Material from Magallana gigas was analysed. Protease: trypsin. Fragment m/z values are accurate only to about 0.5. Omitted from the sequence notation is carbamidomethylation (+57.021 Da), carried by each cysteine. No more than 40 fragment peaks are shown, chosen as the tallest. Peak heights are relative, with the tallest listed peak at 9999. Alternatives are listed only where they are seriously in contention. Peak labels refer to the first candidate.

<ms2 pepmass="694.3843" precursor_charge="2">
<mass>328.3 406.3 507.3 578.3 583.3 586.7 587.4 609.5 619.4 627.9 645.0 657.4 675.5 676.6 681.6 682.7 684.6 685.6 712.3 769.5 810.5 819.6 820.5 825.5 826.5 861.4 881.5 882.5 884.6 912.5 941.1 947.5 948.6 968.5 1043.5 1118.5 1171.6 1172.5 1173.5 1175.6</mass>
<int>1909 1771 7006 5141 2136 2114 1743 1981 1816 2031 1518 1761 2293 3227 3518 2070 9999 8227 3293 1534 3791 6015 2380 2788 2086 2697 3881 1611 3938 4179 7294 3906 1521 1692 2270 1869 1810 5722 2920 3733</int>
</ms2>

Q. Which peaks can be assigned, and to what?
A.
y3 +MQK 406.3
y4 +T 507.3
y5 +A 578.3
y7 +QI 819.6
y8 +Q 947.5
y10 +DL 1175.6
y11++ +L 645.0
b3 +VLD 328.3
b7 810.5
b8 +A 881.5
y9-NH3 1043.5
y7 13C 820.5
b8 13C 882.5
y8 13C 948.6

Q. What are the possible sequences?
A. VLDLQQIATMQK [almost certain]